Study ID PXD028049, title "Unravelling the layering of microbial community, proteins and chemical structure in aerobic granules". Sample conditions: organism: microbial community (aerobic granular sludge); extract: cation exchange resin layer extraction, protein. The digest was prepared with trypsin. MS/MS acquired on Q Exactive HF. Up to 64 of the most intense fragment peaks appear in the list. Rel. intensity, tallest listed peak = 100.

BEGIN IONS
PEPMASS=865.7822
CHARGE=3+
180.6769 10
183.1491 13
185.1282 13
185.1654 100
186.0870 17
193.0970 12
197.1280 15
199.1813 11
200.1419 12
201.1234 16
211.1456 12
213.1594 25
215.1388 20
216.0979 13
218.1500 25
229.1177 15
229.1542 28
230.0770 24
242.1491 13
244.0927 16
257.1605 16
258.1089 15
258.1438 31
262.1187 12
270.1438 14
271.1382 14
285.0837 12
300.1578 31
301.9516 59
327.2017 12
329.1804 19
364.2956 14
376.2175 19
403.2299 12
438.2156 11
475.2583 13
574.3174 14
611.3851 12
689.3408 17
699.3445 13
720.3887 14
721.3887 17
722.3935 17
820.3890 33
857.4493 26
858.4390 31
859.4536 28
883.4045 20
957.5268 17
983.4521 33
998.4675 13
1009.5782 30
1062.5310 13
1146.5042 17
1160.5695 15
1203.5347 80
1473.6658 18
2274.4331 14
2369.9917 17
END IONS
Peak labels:
218.1500: y2 +AK
475.2583: y4 +QE
574.3174: y5 +V
689.3408: y6 +D
820.3890: y7 +M
983.4521: y8 +Y
1146.5042: y9 +Y
1203.5347: y10 +G
1473.6658: y14
1009.5782: b13
201.1234: y2-NH3
329.1804: y3-H2O
242.1491: GAL internal
257.1605: KGA internal
271.1382: GAAA internal
ID: GKGALIGAAAGAALGGGVGYYMDVQEAK
Estimated confidence: 90%
PTMs: none; Molecular formula: C114H183N31O36S; Backbone bonds with an ion: 10 of 27; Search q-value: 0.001; Order not fixed by the main ion series: G1-A13, G15-V18, Q25-E26, A27-K28